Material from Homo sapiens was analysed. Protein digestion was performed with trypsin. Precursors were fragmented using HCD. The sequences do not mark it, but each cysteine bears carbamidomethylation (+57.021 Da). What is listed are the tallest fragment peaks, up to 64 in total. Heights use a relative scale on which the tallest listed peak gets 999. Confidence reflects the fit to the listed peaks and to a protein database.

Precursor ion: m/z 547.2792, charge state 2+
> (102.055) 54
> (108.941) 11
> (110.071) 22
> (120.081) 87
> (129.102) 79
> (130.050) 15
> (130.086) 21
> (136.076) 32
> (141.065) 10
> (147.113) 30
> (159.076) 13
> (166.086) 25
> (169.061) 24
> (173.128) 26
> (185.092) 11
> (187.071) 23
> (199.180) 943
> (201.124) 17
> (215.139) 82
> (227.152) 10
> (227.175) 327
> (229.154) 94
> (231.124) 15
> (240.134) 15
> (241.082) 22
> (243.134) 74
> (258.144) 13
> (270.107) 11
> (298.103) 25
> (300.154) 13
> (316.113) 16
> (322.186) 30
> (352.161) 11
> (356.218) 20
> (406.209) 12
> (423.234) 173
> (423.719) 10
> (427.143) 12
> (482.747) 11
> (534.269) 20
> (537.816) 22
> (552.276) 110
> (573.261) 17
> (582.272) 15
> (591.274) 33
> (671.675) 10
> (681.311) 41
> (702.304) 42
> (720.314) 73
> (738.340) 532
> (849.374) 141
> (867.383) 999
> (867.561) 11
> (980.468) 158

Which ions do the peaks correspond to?
y1 +F at 166.086; y2 +R at 322.186; y3 +T at 423.234; y4 +E at 552.276; y6 +GE at 738.340; y7 +E at 867.383; y8 +L at 980.468; b2 +LL at 227.175; b3 +E at 356.218; y3-NH3 at 406.209; y4-H2O at 534.269; y7-H2O at 849.374; a2 at 199.180; int(EG-CO) at 159.076; int(EG-H2O) at 169.061; int(EG) at 187.071; int(LE-CO) at 215.139; int(LE) at 243.134; int(EGE-H2O) at 298.103; int(LEG) at 300.154; int(EGE) at 316.113; immonium E at 102.055; immonium F at 120.081

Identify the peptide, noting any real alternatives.
LLEGEETRF - 0.99

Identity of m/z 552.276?
The signal at m/z 552.276 is annotated y4: the last 4 residues (ETRF), charge 1+.

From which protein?
Alpha-internexin (INA, Q16352), residues 399 to 407; it is shared, with other genes numbering 1.

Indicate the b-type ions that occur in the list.
b2 and b3.